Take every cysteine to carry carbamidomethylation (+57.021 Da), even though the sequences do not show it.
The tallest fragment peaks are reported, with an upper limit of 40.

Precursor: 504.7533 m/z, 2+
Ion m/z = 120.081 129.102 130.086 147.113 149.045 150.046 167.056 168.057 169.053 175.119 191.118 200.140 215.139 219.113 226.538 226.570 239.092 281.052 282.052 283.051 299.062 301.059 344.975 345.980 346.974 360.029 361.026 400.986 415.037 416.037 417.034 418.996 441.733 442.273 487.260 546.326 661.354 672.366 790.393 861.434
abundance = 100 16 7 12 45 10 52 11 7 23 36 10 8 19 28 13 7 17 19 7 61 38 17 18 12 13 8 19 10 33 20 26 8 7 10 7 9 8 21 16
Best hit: FAEDGQTLK
P(correct): 99%
Calculated mass: 1007.4924 Da
Share of listed intensity explained: 30%
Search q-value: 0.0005
Protein: Transaldolase (FOMPIDRAFT_1025945, S8F8Q4)
Residues the ladder does not order: G5-L8
Labelled peaks: 120.08 -> Imm-F, 129.10 -> y1-H2O, 130.09 -> y1-NH3, 147.11 -> y1, 191.12 -> a2, 219.11 -> b2, 546.33 -> y5, 661.35 -> y6, 790.39 -> y7, 861.43 -> y8

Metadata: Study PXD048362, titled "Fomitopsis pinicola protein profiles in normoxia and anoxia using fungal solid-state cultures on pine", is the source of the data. Sample: Fomitopsis pinicola. Proteins were proteolysed with trypsin. Recorded on Orbitrap Exploris 480.